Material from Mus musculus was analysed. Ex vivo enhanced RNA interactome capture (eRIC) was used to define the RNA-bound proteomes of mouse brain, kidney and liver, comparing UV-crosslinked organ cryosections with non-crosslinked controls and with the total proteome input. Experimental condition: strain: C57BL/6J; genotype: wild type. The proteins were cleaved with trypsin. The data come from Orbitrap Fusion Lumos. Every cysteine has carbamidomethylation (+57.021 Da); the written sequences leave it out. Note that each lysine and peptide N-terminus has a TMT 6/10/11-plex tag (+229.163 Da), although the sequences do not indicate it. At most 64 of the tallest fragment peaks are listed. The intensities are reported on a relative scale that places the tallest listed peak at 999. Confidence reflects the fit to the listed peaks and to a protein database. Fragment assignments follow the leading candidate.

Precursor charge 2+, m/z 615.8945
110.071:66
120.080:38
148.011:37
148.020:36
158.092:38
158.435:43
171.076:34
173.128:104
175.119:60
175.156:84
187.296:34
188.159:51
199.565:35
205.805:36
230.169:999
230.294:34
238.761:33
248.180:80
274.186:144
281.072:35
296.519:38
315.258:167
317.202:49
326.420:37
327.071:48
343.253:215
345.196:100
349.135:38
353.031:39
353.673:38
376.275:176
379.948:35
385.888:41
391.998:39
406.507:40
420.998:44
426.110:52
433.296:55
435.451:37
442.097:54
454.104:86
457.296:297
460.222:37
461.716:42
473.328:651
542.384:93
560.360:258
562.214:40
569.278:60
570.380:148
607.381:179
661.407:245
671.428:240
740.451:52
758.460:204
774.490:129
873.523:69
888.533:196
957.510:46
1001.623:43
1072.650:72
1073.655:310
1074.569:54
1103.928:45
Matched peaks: y1 (376.275), y2 (473.328), y3 (560.360), y4 (661.407), y5 (774.490), y6 (888.533), b1 (343.253), b2 (457.296), b3 (570.380), b4 (671.428), b5 (758.460), b5-H2O (740.451), a1 (315.258), a3 (542.384), parent-NH3++ (607.381), tag ion (230.169)
Best match: LNLTSPK
Chance of being right: 0.99
Modified residues: only the fixed ones; Molecular formula: C50[13C]8H101N11[15N]2O15; Intensity explained: 61%; Bond coverage: 6 of 6; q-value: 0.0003; Taxon: Mus musculus; Stretches of unproven order: none